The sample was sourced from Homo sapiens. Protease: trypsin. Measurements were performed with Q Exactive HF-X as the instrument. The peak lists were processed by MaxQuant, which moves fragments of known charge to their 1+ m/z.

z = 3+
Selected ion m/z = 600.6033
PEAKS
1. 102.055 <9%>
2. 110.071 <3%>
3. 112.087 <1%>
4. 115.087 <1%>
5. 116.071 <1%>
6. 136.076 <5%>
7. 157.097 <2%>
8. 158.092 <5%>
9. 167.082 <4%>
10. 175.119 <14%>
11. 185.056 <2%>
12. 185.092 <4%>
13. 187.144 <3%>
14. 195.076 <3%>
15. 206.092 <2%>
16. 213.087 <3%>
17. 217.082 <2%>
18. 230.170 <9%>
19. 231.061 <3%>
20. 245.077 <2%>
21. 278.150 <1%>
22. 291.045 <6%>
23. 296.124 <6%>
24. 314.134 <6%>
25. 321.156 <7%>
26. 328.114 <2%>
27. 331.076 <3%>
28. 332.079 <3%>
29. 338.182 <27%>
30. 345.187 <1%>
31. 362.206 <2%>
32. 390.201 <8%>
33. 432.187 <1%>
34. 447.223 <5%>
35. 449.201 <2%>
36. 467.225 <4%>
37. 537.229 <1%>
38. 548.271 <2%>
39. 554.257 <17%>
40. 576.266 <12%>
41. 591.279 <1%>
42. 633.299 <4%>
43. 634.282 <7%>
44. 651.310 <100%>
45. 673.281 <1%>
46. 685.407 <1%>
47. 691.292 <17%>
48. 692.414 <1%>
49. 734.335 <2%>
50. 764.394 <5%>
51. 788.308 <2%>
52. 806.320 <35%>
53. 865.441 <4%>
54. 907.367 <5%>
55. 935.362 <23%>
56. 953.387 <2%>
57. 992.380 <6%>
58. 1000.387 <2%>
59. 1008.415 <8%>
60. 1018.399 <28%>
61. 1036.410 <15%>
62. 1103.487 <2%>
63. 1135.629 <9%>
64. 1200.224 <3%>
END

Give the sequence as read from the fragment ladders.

The neutral mass is 1798.788 Da for the 3+ precursor at m/z 600.6033.

Series: y; read from: C-terminus; start: water plus a proton (19.018):
y1 175.119: +156.101 = R
y2 338.182: +163.063 = Y
y3 467.225: +129.043 = E
y4 554.257: +87.032 = S
y5 651.310: +97.053 = P
y6 764.394: +113.084 = L/I
y7 865.441: +101.047 = T
What remains between the final y ion and the whole peptide (MH+)? 934.35 = residues left unassigned

b series read N-terminus first; origin at a proton (1.007):
b1 390.201: +389.194 = C(+57.02) with the terminal +229.16
b2 447.223: +57.022 = G
b3 576.266: +129.043 = E
b4 691.292: +115.026 = D
b5 806.320: +115.028 = D
b6 935.362: +129.042 = E
b7 1036.410: +101.048 = T

With a calculated mass of 1798.788 Da, [+229.1629]-C[+57.0215]GEDDETIPSEYR is the matched peptide. The masses do not tell L from I, so that choice is not read from the ladders.

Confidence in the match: confident
Annotated peaks: y5 (651.31) | b5 (806.32) | b7-H2O (1018.40) | y2 (338.18) | b6 (935.36) | y4 (554.26) | b4 (691.29) | b7 (1036.41) | y1 (175.12) | b3 (576.27) | cleaved tag (230.17) | imm(E) (102.06) | a7 (1008.42) | b1 (390.20) | y2-NH3 (321.16) | y5-NH3 (634.28) | internal PSE (314.13) | internal PSE-H2O (296.12) | a6 (907.37) | y6 (764.39) | y1-NH3 (158.09) | imm(Y) (136.08) | b2 (447.22) | y7 (865.44) | internal PS-H2O (167.08) | internal PS (185.09) | y5-H2O (633.30) | y3 (467.23) | internal DD (231.06) | internal ED (245.08) | a3 (548.27) | internal SE (217.08) | b5-H2O (788.31) | internal PS-CO (157.10) | a1 (362.21) | b4-H2O (673.28) | imm(R-NH3) (112.09) | y4-NH3 (537.23)